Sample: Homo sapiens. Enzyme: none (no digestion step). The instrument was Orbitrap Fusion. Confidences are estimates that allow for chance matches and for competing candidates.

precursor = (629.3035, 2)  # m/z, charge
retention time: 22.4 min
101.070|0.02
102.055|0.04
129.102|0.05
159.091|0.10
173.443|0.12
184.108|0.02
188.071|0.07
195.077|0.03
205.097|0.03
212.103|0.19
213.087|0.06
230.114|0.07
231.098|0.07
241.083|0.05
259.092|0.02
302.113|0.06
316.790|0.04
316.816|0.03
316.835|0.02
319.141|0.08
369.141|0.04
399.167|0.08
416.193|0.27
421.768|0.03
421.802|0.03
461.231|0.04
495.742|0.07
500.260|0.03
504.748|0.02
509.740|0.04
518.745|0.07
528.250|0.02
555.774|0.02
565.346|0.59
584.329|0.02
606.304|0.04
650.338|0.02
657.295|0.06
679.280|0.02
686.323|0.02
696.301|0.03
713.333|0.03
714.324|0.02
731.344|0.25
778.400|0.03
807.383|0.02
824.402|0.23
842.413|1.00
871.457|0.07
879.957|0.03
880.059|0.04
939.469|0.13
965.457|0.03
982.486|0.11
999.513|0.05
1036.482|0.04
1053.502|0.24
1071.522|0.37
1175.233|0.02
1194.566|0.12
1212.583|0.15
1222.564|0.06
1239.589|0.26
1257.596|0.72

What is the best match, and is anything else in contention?
EEQNRGKPNW
Probability correct: 99%
Also possible: none found

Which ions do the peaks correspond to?
205.10: y1
319.14: y2
416.19: y3
871.46: y7
999.51: y8
500.26: y8++
259.09: b2
657.30: b5
714.32: b6
842.41: b7
939.47: b8
1053.50: b9
302.11: y2-NH3
399.17: y3-NH3
982.49: y8-NH3
555.77: y9-H2O++
241.08: b2-H2O
369.14: b3-H2O
696.30: b6-H2O
824.40: b7-H2O
461.23: b8-H2O++
1036.48: b9-NH3
518.75: b9-NH3++
102.06: a1
231.10: a2
686.32: a6
1257.60: precursor
184.11: int. PN-CO
212.10: int. PN
528.25: int. EQNR
101.07: Q immonium
159.09: W immonium

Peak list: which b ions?
b2, b5, b6, b7, b8 and b9.

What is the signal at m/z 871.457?
The peak at m/z 871.457 is y7: the last 7 residues (NRGKPNW), charge 1+.